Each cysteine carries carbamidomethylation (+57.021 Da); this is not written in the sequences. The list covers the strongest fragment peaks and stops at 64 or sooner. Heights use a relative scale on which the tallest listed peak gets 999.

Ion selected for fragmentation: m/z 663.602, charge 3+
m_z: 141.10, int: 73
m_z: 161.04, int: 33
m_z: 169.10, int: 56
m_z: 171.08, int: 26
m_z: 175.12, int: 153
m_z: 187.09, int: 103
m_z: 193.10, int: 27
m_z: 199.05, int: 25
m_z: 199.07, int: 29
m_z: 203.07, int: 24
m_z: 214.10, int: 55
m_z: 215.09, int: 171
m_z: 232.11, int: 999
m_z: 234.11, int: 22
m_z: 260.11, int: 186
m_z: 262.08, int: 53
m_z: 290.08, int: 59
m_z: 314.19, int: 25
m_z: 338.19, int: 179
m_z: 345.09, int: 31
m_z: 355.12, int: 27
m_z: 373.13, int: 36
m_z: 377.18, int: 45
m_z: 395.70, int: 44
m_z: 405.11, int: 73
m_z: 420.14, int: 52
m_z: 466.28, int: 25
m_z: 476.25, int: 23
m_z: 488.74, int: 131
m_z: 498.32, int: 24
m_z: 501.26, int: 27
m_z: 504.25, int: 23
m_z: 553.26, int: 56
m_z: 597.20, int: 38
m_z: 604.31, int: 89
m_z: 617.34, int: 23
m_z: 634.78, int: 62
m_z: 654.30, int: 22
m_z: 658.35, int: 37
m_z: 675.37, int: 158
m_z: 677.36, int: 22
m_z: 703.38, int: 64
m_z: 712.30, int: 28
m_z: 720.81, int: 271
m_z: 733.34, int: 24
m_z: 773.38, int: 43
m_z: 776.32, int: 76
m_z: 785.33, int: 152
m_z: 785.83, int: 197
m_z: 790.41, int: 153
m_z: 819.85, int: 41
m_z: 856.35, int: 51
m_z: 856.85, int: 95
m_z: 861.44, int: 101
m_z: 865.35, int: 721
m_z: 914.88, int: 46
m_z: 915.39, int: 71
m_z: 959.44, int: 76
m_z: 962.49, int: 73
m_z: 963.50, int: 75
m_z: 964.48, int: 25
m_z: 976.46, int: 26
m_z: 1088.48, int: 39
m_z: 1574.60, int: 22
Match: CVCEDGYEGEDCAIRR
Posterior probability: 0.99
Theoretical neutral mass: 1987.7822 Da
Explained intensity: 73%
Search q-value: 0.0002
Measured neutral mass: 1987.784 Da
Order not shown by the fragments: D5-G6, G9-E10, C12-R15
Annotation:
175.12: y1
232.11: a2
260.11: b2
262.08: internal CE-CO
290.08: internal CE
314.19: y2-NH3
338.19: y5++
395.70: y6++
405.11: internal CED
420.14: b3
488.74: y8++
498.32: y4-NH3
501.26: internal CAIR
553.26: y9++
634.78: y10++
654.30: y11-H2O++
658.35: y5-NH3
675.37: y5
712.30: y12-NH3++
720.81: y12++
773.38: y6-NH3
776.32: y13-H2O++
785.33: y13++
785.83: y13++ M+1
856.35: y14-H2O++
856.85: y14-H2O++ M+1
865.35: y14++
914.88: y15++
915.39: y15++ M+1
959.44: y8-NH3
976.46: y8
1088.48: y9-NH3
Probably co-isolated: DSCTASVQVSDR/2 at m/z 662.79, with b2 203.07, y3 377.18, y4 476.25, y5 604.31, y7 790.41, y8 861.44, y9 962.49

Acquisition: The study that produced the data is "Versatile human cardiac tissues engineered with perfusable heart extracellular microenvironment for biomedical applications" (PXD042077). Material from Sus scrofa domesticus was analysed. Recorded for this sample: material: decellularized heart extracellular matrix hydrogel. The proteins were cleaved with trypsin. Acquisition: HCD on Q Exactive HF.